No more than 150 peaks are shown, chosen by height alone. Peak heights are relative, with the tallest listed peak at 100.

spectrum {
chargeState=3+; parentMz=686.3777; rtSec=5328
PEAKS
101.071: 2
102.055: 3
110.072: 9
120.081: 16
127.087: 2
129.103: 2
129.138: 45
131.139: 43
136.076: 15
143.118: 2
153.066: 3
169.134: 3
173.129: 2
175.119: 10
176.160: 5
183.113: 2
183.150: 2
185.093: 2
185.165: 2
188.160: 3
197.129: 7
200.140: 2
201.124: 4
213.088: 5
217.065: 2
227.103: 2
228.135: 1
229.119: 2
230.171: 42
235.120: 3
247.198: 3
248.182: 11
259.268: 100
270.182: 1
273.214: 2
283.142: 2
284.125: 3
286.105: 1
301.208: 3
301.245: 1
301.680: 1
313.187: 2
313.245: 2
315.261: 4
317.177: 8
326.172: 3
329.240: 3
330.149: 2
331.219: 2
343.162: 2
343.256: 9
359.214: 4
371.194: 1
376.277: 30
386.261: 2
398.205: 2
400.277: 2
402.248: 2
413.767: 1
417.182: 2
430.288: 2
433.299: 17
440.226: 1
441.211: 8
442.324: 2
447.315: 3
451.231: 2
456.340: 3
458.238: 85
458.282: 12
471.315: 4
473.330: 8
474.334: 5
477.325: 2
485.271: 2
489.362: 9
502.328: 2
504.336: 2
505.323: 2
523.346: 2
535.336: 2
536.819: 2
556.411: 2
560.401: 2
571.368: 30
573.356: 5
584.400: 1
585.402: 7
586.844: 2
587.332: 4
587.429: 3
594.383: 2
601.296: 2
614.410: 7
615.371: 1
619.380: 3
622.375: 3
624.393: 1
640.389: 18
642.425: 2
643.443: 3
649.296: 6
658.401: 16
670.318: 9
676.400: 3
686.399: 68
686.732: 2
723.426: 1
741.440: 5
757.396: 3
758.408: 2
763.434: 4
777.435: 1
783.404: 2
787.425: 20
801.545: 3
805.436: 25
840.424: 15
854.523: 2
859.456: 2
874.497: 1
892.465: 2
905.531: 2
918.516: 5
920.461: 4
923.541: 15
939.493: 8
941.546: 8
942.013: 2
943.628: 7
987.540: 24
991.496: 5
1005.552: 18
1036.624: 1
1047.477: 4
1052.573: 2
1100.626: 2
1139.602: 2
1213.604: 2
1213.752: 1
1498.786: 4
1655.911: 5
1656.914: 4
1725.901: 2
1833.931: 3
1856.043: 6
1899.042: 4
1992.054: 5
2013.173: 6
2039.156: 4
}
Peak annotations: 102.06 [Imm-E]; 129.14 [reporter ion]; 131.14 [reporter ion]; 175.12 [y1]; 230.17 [tag ion]; 270.18 [int. LVG]; 284.13 [int. PGE]; 326.17 [int. IPD]; 331.22 [a1]; 359.21 [b1]; 430.29 [a2]; 440.23 [y4-H2O]; 441.21 [y4-NH3]; 458.24 [y4]; 458.28 [b2]; 571.37 [b3]; 640.39 [b4-H2O]; 658.40 [b4]; 670.32 [y6]; 741.44 [b5-CH4SO]; 777.44 [a5]; 783.40 [y7]; 787.43 [b5-H2O]; 805.44 [b5]; 840.42 [y8]; 854.52 [b6-CH4SO]; 918.52 [b6]; 939.49 [y9]; 987.54 [b7-H2O]; 1005.55 [b7]; 1052.57 [y10]; 1100.63 [b8-H2O]; 1139.60 [y11]
Proposed peptide: (+229.16)-EVLSM(+15.99)LSLVGIPDPGER, probability 0.99
Formula: C87[13C]4H154N21[15N]O29S
Precursor mass error: +1.7 ppm
Matched intensity: 43%
Bond coverage: 13 of 16
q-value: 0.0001
From protein: Dipeptide transport ATP-binding protein DppD (dppD, P26905)
Location: 132-148
Protein's organism: Bacillus subtilis
Observed mass: 2056.111 Da

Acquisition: The biological material was derived from Bacillus subtilis PY79. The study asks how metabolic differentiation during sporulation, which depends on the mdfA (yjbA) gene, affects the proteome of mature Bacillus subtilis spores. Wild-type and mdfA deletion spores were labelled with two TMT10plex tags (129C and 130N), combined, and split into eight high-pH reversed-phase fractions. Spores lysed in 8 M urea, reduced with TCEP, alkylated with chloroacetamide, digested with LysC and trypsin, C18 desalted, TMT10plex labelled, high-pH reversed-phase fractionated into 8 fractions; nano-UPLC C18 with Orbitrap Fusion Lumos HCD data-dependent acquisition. Digestion protease: trypsin.